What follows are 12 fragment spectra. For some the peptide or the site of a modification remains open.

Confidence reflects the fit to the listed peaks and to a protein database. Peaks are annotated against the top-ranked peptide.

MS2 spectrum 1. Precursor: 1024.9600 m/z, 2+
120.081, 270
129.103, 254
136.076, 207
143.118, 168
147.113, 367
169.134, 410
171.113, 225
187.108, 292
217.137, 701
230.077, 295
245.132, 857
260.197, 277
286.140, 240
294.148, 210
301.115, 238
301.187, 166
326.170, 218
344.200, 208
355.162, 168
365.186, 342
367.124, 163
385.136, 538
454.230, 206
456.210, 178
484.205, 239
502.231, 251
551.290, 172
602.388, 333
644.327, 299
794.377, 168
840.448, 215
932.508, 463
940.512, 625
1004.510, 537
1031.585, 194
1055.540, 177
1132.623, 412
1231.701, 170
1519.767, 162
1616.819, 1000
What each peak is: 147.113 [y1] | 294.148 [y2] | 365.186 [y3] | 551.290 [y5] | 794.377 [y7] | 1004.510 [y9] | 171.113 [b2] | 286.140 [b3] | 129.103 [y1-H2O] | 301.187 [y3-CH4SO] | 940.512 [y9-CH4SO] | 1055.540 [y10-CH4SO] | 143.118 [a2] | 301.115 [internal-ADN] | 326.170 [internal-DPI] | 454.230 [internal-PIDQ] | 120.081 [immonium F] | 136.076 [immonium Y]
Peptide call: VADNFSYMDPIDQSVAM(ox)K at M+2 (likely); else VADN(deam)FSYMDPIDQSVAM(ox)K at M+1 (long shot)
Deamidation and a 13C precursor both add about 1 Da.
Observed mass: 2047.905 Da (M+2 peak)

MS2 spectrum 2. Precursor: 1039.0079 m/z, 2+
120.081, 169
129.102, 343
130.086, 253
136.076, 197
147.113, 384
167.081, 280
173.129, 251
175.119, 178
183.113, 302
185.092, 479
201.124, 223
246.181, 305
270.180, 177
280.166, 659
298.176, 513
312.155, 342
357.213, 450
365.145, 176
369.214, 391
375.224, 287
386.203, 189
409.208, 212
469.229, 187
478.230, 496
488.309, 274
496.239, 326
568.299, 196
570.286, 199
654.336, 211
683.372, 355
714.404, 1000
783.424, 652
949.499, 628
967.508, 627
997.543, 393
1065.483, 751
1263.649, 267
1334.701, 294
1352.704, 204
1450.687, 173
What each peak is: 147.113 [y1] | 246.181 [y2] | 375.224 [y3] | 488.309 [y4] | 714.404 [y6] | 1065.483 [y9] | 1450.687 [y13] | 201.124 [b2] | 129.102 [y1-H2O] | 130.086 [y1-NH3] | 357.213 [y3-H2O] | 783.424 [y7-H3PO4] | 967.508 [y9-H3PO4] | 1352.704 [y13-H3PO4] | 183.113 [b2-H2O] | 312.155 [b3-H2O] | 409.208 [b4-H2O] | 496.239 [b5-H2O] | 173.129 [a2] | 167.081 [internal-PS-H2O] | 185.092 [internal-PS] | 280.166 [internal-PSI-H2O] | 298.176 [internal-PSI] | 369.214 [internal-PSIA] | 386.203 [internal-IASN] | 469.229 [internal-PEIE] | 568.299 [internal-PEIEV] | 570.286 [internal-PSIASN]
Peptide call: ISEPSIASNLPSS(ph)PEIEVK (very likely); else ISEPSIASNLPS(ph)SPEIEVK (long shot)
The fragments leave the site open.
Modifications: phosphorylation on S13; Precursor mass error: -0.7 ppm; Bond coverage: 8 of 18; From protein: mitogen-activated protein kinase kinase kinase (LOC118265171, A0A9R0EH34); Observed mass: 2076.001 Da

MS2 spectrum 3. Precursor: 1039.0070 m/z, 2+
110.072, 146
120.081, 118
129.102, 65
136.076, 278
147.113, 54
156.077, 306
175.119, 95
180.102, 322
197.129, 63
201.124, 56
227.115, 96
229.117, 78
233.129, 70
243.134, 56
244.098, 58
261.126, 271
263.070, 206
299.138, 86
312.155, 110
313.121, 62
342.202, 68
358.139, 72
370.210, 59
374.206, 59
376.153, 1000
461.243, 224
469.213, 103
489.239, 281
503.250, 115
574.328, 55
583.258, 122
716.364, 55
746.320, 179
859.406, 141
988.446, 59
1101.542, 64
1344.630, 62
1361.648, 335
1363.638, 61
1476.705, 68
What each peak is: 156.077 [y1] | 227.115 [y2] | 469.213 [y5] | 583.258 [y6] | 746.320 [y7] | 859.406 [y8] | 988.446 [y9] | 1101.542 [y10] | 1361.648 [y12] | 261.126 [b2] | 376.153 [b3] | 489.239 [b4] | 716.364 [b6] | 1344.630 [y12-NH3] | 197.129 [b2-CH4SO] | 312.155 [b3-CH4SO] | 358.139 [b3-H2O] | 233.129 [a2] | 461.243 [a4] | 201.124 [internal-DL-CO] | 229.117 [internal-DL] | 243.134 [internal-LE] | 263.070 [internal-M(ox)D] | 342.202 [internal-DLL] | 374.206 [internal-PYL] | 503.250 [internal-PYLE] | 110.072 [immonium H] | 136.076 [immonium Y]
Peptide call: LM(ox)DLLNPYLELYNGNAAH (near certain)
Modifications: oxidation on M2; Precursor mass error: +0.4 ppm; Bond coverage: 12 of 17; Observed mass: 2075.999 Da; Specificity: one end was not made by the enzyme

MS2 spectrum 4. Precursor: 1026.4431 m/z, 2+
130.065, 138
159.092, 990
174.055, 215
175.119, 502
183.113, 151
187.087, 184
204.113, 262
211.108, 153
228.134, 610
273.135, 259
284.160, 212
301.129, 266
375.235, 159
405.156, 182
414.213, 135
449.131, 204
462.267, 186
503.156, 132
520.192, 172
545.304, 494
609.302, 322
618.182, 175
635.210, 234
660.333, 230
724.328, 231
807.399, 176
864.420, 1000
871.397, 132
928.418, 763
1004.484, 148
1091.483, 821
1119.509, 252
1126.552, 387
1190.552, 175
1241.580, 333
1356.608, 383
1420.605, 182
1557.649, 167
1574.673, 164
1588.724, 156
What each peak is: 175.119 [y1] | 375.235 [y3] | 462.267 [y4] | 609.302 [y5] | 724.328 [y6] | 871.397 [y7] | 928.418 [y8] | 1091.483 [y9] | 1190.552 [y10] | 1420.605 [y12] | 228.134 [b2] | 414.213 [b3] | 545.304 [y5-CH4SO] | 660.333 [y6-CH4SO] | 807.399 [y7-CH4SO] | 864.420 [y8-CH4SO] | 1126.552 [y10-CH4SO] | 1241.580 [y11-CH4SO] | 1356.608 [y12-CH4SO] | 1574.673 [y13-CH4SO] | 211.108 [b2-NH3] | 273.135 [internal-NW-CO] | 301.129 [internal-NW] | 405.156 [internal-WW(diox)] | 449.131 [internal-W(diox)DD] | 635.210 [internal-WW(diox)DD] | 159.092 [immonium W]
Peptide call: INWW(diox)DDVYGFDM(ox)SSIR (very likely)
Modifications: dioxidation on W4 and oxidation on M12; Precursor mass error: -0.7 ppm; Bond coverage: 12 of 15; Observed mass: 2050.872 Da

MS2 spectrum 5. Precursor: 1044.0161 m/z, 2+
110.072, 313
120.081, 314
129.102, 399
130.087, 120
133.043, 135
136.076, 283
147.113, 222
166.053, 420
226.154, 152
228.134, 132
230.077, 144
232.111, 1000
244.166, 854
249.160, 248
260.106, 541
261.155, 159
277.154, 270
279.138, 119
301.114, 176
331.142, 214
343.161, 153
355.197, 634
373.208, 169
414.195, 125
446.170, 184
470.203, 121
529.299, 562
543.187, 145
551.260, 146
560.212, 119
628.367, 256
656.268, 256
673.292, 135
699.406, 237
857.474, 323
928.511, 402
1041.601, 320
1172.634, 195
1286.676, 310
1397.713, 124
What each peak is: -
Peptide call: no confident match
Observed mass: 2086.018 Da

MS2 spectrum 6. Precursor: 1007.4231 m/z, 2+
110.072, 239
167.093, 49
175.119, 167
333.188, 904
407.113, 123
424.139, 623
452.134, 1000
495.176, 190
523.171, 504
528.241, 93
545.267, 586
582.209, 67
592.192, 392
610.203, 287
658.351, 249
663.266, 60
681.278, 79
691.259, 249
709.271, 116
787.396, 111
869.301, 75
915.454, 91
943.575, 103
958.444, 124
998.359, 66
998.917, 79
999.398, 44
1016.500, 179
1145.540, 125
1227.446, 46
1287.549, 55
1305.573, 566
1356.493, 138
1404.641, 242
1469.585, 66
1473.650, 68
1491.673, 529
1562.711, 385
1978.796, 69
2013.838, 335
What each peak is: 175.119 [y1] | 333.188 [y3] | 545.267 [y5] | 658.351 [y6] | 787.396 [y7] | 915.454 [y8] | 1016.500 [y9] | 1145.540 [y10] | 1305.573 [y11] | 1404.641 [y12] | 1491.673 [y13] | 1562.711 [y14] | 452.134 [b4] | 523.171 [b5] | 610.203 [b6] | 709.271 [b7] | 869.301 [b8] | 1227.446 [b11] | 1356.493 [b12] | 1469.585 [b13] | 528.241 [y5-NH3] | 1473.650 [y13-H2O] | 592.192 [b6-H2O] | 691.259 [b7-H2O] | 424.139 [a4] | 495.176 [a5] | 582.209 [a6] | 681.278 [a7] | 998.917 [precursor-NH3(2+)] | 2013.838 [precursor] | 110.072 [immonium H]
Peptide call: C(cam)N(-nh3)GHASVC(cam)ETQELPDGTR (likely)
Observed mass: 2012.832 Da

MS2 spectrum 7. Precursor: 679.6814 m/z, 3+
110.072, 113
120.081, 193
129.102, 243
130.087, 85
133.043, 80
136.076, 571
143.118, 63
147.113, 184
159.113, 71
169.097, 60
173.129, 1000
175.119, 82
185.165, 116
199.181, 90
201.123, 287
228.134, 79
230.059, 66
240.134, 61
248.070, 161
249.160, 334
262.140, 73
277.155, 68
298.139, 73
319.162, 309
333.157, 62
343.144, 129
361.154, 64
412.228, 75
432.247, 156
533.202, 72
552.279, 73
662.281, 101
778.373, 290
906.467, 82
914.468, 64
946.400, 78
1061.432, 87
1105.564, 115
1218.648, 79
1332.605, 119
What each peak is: 147.113 [y1] | 552.279 [y5] | 778.373 [y7] | 906.467 [y8] | 1105.564 [y10] | 1218.648 [y11] | 201.123 [b2] | 129.102 [y1-H2O] | 130.087 [y1-NH3] | 914.468 [b8-H2O] | 173.129 [a2] | 228.134 [internal-VQ] | 120.081 [immonium F] | 136.076 [immonium Y]
Peptide call: TVEN(deam)FVQLAQKPEGQGYK (likely); else TVENFVQ(deam)LAQKPEGQGYK (long shot)
The fragments leave the site open.
From protein: Peptidyl-prolyl cis-trans isomerase (LOC118266399, A0A2H1VPI2); Observed mass: 2036.022 Da

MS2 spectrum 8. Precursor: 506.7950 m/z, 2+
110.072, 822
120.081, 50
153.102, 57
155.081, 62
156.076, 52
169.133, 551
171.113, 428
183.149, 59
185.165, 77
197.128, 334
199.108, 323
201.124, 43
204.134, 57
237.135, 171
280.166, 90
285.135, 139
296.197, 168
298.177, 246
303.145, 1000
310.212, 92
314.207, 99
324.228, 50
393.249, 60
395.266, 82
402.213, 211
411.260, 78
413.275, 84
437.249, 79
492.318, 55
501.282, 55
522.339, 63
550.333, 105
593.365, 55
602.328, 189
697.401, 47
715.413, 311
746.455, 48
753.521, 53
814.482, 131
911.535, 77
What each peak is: 303.145 [y2] | 402.213 [y3] | 501.282 [y4] | 602.328 [y5] | 715.413 [y6] | 814.482 [y7] | 911.535 [y8] | 199.108 [b2] | 298.177 [b3] | 411.260 [b4] | 285.135 [y2-H2O] | 697.401 [y6-H2O] | 280.166 [b3-H2O] | 393.249 [b4-H2O] | 593.365 [b6-H2O] | 171.113 [a2] | 169.133 [internal-PV-CO] | 197.128 [internal-PV] | 201.124 [internal-TV] | 237.135 [internal-VH] | 296.197 [internal-VLT-H2O] | 310.212 [internal-PVL] | 314.207 [internal-VLT] | 413.275 [internal-VLTV] | 437.249 [internal-TVVH] | 110.072 [immonium H] | 120.081 [immonium F]
Peptide call: TPVLTVVHF (near certain)
Modifications: none; Precursor mass error: +0.1 ppm; Bond coverage: 7 of 8; Observed mass: 1011.575 Da; Specificity: one end was not made by the enzyme

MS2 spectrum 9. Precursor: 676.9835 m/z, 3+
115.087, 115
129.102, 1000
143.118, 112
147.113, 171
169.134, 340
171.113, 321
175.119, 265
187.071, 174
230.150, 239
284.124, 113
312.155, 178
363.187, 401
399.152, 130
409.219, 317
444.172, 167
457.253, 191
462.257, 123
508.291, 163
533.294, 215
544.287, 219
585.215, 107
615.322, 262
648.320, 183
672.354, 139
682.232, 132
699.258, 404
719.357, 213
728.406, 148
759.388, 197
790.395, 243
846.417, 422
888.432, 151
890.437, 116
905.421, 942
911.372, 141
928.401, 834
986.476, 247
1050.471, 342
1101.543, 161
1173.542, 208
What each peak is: 147.113 [y1] | 363.187 [y3] | 462.257 [y4] | 533.294 [y5] | 648.320 [y6] | 719.357 [y7] | 790.395 [y8] | 905.421 [y9] | 1101.543 [y11] | 230.150 [b2] | 928.401 [b9] | 129.102 [y1-H2O] | 986.476 [y10-H2O] | 911.372 [b9-NH3] | 284.124 [internal-PGE] | 312.155 [internal-PVD] | 399.152 [internal-PGEN(deam)] | 585.215 [internal-PGEN(deam)GE]
Peptide call: TKPGEN(deam)GENPVDAADAVSEK (likely); else TKPGENGEN(deam)PVDAADAVSEK (long shot)
The fragments leave the site open.
Observed mass: 2027.929 Da

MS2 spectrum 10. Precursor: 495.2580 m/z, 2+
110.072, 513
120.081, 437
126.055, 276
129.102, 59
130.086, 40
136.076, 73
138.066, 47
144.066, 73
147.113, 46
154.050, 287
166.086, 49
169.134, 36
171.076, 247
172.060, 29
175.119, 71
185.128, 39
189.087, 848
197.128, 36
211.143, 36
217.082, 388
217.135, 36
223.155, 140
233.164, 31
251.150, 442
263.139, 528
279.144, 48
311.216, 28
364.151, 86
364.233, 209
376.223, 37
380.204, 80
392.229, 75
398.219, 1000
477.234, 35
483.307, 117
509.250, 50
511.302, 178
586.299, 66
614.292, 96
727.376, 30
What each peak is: 166.086 [y1] | 263.139 [y2] | 376.223 [y3] | 217.082 [b2] | 364.151 [b3] | 477.234 [b4] | 614.292 [b5] | 727.376 [b6] | 189.087 [a2] | 586.299 [a5] | 211.143 [internal-LP] | 223.155 [internal-LH-CO] | 251.150 [internal-LH] | 364.233 [internal-LHL] | 398.219 [internal-FLH] | 511.302 [internal-FLHL] | 110.072 [immonium H] | 120.081 [immonium F]
Peptide call: SEFLHLPF (near certain)
Modifications: none; Precursor mass error: -0.4 ppm; Bond coverage: 6 of 7; Observed mass: 988.501 Da; Specificity: one end was not made by the enzyme

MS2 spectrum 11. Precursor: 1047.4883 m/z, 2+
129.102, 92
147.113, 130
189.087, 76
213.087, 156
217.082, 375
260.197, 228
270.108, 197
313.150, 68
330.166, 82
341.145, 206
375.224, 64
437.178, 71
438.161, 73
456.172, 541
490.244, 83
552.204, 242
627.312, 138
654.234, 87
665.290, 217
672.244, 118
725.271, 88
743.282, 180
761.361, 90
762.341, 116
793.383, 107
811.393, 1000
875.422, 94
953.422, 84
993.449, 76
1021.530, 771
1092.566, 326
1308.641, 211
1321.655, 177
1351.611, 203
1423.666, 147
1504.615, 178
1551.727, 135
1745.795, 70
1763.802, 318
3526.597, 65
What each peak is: 147.113 [y1] | 260.197 [y2] | 375.224 [y3] | 627.312 [y5] | 811.393 [y7] | 1021.530 [y9] | 1092.566 [y10] | 1308.641 [y12] | 1423.666 [y13] | 1551.727 [y15] | 1763.802 [y17] | 217.082 [b2] | 330.166 [b3] | 129.102 [y1-H2O] | 793.383 [y7-H2O] | 1745.795 [y17-H2O] | 189.087 [a2] | 213.087 [internal-PD] | 270.108 [internal-PDG] | 341.145 [internal-PDGA] | 437.178 [internal-PSHD] | 456.172 [internal-PDGAD] | 552.204 [internal-PSHDD] | 665.290 [internal-PSHDDI]
Peptide call: TDIPDGADSEAPLPSHDDIK at M+1 (near certain)
Modifications: none; Bond coverage: 12 of 19; Observed mass: 2092.962 Da (M+1 peak)

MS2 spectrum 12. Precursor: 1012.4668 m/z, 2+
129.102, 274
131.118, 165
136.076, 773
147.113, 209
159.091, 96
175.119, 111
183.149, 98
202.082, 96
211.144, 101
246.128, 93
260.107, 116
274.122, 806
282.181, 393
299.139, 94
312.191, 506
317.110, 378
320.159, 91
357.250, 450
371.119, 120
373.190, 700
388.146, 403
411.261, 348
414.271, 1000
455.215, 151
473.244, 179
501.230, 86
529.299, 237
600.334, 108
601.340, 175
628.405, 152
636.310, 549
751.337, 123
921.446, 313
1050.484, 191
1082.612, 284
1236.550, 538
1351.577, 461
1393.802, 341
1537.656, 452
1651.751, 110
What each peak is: 175.119 [y1] | 473.244 [y5] | 636.310 [y6] | 751.337 [y7] | 921.446 [y9] | 1050.484 [y10] | 1236.550 [y12] | 1351.577 [y13] | 1537.656 [y14] | 274.122 [b2] | 373.190 [b3] | 246.128 [a2] | 260.107 [internal-C(cam)V] | 136.076 [immonium Y] | 159.091 [immonium W]
Peptide call: LC(cam)VLWDGEEGLDYGGPSR at M+1 (near certain)
Modifications: carbamidomethylation on C2; Bond coverage: 11 of 17; Observed mass: 2022.919 Da (M+1 peak)

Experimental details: Species listed for the study: Spodoptera frugiperda and Trichoplusia ni. Cleaved with trypsin. These are deconvoluted peaks, so an ion of higher charge, the precursor included, can appear at its 1+ m/z.